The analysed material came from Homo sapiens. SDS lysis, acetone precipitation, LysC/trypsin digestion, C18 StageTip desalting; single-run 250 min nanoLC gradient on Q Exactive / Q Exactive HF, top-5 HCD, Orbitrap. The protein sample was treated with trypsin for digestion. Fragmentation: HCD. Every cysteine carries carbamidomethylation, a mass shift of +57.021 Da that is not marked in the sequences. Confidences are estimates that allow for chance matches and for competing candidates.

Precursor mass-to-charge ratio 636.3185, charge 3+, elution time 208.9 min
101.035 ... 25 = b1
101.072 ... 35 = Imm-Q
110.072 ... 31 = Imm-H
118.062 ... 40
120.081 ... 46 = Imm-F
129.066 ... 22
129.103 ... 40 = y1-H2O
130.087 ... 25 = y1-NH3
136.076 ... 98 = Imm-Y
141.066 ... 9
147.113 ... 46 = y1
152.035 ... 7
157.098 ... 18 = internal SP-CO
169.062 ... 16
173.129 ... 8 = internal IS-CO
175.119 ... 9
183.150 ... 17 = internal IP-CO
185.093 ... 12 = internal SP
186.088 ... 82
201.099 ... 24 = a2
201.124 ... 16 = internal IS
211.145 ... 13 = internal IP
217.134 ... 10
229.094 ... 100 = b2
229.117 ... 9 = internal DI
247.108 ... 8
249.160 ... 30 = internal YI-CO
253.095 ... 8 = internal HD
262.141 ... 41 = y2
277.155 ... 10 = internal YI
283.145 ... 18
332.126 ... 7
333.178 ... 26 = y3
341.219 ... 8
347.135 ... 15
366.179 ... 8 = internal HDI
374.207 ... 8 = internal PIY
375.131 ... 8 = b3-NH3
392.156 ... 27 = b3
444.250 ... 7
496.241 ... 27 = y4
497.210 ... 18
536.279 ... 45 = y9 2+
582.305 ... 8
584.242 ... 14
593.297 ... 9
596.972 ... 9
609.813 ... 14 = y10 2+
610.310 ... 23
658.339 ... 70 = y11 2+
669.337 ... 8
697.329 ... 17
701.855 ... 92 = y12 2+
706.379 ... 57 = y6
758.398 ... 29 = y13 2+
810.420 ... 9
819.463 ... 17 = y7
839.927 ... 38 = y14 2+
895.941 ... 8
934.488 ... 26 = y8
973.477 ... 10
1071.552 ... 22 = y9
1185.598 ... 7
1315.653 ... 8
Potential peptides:
* (carb)-GQYISPFHDIPIYADK, confident
PTMs: carbamylation on the N-terminus | Chemical formula: C89H127N21O26 | Monoisotopic mass: 1905.9261 Da | Mass error: +4.0 ppm | Cleavages seen: 14 of 15 | Species: Homo sapiens | Neutral mass: 1905.934 Da | Stretches of unproven order: P11-I12